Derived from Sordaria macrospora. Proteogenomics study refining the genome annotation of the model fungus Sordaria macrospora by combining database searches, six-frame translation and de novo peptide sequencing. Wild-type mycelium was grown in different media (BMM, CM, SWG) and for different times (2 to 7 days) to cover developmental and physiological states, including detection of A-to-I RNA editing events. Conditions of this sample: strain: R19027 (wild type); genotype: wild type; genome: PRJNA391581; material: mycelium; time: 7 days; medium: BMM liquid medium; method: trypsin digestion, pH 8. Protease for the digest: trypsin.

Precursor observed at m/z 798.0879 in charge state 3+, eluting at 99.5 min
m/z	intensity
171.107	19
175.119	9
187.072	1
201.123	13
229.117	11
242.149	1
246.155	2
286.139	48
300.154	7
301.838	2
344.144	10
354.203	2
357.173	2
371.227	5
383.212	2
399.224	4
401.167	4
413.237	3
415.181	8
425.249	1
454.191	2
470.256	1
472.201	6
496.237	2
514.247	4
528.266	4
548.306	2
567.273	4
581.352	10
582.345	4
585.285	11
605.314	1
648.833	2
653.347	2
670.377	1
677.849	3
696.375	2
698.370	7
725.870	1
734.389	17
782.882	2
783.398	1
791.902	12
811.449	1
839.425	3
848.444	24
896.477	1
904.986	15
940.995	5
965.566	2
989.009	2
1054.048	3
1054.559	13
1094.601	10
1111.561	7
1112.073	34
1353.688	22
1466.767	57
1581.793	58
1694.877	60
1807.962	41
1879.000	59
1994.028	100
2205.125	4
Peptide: GIDLDALLDLGSDELRDVVHAR 99%
Mods: none; Elemental formula: C102H170N30O36; Matched intensity: 77%; Bond coverage: 18 of 21; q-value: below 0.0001; Measured neutral mass: 2391.242 Da
Annotated peaks:
175.119: y1+ +R
246.155: y2+ +A
383.212: y3+ +H
581.352: y5+ +VV
696.375: y6+ +D
965.566: y8+ +LR
1094.601: y9+ +E
605.314: y10++ +D
648.833: y11++ +S
1353.688: y12+ +G
1466.767: y13+ +L
1581.793: y14+ +D
1694.877: y15+ +L
1807.962: y16+ +L
1879.000: y17+ +A
1994.028: y18+ +D
1054.048: y19++ +L
1111.561: y20++ +D
286.139: b3+ +GID
399.224: b4+ +L
514.247: b5+ +D
585.285: b6+ +A
698.370: b7+ +L
811.449: b8+ +L
782.882: y14-NH3++
839.425: y15-NH3++
989.009: y18-NH3++
2205.125: y20-NH3+
496.237: b5-H2O+
567.273: b6-H2O+
371.227: a4+
670.377: a7+
187.072: internal DA
201.123: internal ID-CO
229.117: internal ID
300.154: internal LDA
344.144: internal DLD
413.237: internal LDAL
415.181: internal DLDA